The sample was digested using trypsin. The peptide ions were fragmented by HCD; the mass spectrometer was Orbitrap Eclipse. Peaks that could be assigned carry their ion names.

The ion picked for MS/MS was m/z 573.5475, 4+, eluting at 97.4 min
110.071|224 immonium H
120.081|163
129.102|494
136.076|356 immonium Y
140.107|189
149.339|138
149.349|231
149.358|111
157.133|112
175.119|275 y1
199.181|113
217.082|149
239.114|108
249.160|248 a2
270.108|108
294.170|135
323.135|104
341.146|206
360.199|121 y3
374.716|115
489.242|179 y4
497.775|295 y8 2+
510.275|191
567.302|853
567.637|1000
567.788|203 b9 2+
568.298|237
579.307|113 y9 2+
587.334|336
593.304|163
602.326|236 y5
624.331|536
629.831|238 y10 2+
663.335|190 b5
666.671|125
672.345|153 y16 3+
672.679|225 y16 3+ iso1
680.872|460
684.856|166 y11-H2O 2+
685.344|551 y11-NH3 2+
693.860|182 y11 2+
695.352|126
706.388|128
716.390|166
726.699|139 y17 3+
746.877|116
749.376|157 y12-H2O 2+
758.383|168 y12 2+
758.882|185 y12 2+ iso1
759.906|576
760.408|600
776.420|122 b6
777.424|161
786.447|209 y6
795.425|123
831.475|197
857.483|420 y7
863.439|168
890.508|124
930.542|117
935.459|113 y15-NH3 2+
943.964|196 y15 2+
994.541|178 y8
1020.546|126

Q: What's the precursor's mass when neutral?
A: 2290.161 Da, calculated as (m/z − 1.00728) × 4.

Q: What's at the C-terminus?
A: The residue is arginine (R).

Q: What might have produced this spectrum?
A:
* LYKEELEQTYHAK(prop)LENAR (prob. 90%)

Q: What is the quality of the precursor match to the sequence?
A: Error +0.7 ppm vs. calculated m/z 573.5471.

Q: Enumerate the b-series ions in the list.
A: b5, b6 and b9.

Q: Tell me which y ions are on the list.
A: y1, y3, y4, y5, y6, y7, y8, y9, y10, y11, y12, y15, y16 and y17.

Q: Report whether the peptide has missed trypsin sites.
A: Missed after K3; count 1.